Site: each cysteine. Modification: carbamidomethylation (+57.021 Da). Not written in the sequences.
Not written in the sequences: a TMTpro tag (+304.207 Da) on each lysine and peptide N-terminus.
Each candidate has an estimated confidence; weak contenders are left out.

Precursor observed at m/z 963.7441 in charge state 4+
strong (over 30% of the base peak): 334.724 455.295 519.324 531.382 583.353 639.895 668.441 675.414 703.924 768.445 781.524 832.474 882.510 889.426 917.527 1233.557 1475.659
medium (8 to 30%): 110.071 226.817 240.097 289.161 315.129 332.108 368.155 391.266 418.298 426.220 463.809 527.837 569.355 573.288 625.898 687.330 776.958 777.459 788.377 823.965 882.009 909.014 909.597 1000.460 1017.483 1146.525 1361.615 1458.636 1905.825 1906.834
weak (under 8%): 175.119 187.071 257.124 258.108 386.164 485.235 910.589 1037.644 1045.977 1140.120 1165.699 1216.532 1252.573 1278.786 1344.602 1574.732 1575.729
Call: ILHIQQQLAGEQVALSDEVNQSEQTTNFHNR
Reliability: very high, 99%
Calculated monoisotopic mass: 3850.9523 Da
Precursor mass error: -1.3 ppm
Bond coverage: 28 of 30
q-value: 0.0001
Peak identities: imm. H 110.071 | y1 175.119 | internal-GE 187.071 | internal-EQ-H2O 240.097 | internal-QQ 257.124 | internal-EQ 258.108 | y2 289.161 | internal-GEQ 315.129 | internal-SDE 332.108 | b3(2+) 334.724 | internal-AGEQ 386.164 | b4(2+) 391.266 | b1 418.298 | y3 426.220 | b5(2+) 455.295 | b6(2+) 519.324 | b2 531.382 | y4 573.288 | b7(2+) 583.353 | b8(2+) 639.895 | b3 668.441 | b9(2+) 675.414 | y5 687.330 | b10(2+) 703.924 | b11(2+) 768.445 | b4 781.524 | y6 788.377 | b12-NH3(2+) 823.965 | b12(2+) 832.474 | b13(2+) 882.009 | b13(2+)+i 882.510 | y7 889.426 | b14-NH3(2+) 909.014 | b14(2+) 917.527 | y8-NH3 1000.460 | y8 1017.483 | b6 1037.644 | y9 1146.525 | b7 1165.699 | y10-NH3 1216.532 | y10 1233.557 | b8 1278.786 | y11-NH3 1344.602 | y11 1361.615 | y12-NH3 1458.636 | y12 1475.659 | y13 1574.732 | y13+i 1575.729 | y16 1905.825 | y16+i 1906.834

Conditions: Digestion: trypsin. Instrument for these spectra: Orbitrap Fusion Lumos.